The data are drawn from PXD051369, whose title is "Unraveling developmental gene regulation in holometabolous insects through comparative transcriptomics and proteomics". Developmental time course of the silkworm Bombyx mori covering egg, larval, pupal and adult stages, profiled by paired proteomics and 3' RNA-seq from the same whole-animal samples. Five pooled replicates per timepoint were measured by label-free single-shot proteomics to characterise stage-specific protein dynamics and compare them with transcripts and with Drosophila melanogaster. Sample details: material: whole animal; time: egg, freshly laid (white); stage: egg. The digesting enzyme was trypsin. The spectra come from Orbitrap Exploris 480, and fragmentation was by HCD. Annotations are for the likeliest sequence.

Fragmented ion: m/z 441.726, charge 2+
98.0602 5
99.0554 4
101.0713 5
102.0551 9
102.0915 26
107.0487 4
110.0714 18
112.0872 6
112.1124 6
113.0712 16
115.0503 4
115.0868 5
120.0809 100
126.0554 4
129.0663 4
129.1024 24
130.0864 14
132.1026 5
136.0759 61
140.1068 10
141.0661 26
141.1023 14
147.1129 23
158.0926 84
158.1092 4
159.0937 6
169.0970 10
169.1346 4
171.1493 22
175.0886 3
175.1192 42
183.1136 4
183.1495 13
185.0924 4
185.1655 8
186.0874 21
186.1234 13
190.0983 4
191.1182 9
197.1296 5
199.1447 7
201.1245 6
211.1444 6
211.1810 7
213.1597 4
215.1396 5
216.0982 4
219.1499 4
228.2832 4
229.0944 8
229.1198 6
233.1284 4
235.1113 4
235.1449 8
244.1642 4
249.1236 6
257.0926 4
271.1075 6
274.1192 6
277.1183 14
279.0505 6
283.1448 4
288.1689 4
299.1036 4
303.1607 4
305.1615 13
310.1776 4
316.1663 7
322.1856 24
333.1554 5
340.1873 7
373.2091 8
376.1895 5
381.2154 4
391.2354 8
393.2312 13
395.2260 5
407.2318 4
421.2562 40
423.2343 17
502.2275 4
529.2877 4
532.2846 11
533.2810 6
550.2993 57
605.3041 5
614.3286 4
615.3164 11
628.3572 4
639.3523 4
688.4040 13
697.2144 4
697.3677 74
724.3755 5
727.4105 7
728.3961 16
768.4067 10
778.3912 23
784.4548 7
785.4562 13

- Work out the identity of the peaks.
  [(102.06, "imm E"), (112.09, "imm R-NH3"), (120.08, "imm F"), (158.09, "a2"), (159.09, "a2 isotope"), (175.12, "y1"), (186.09, "b2"), (201.12, "internal EV-CO"), (229.12, "internal EV"), (249.12, "internal FE-CO"), (277.12, "internal FE"), (305.16, "a3"), (322.19, "y2"), (333.16, "b3"), (376.19, "y6-NH3++"), (421.26, "y3"), (532.28, "y4-H2O"), (550.30, "y4"), (697.37, "y5"), (768.41, "y6")]

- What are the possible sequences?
    NAFEVFR (0.99)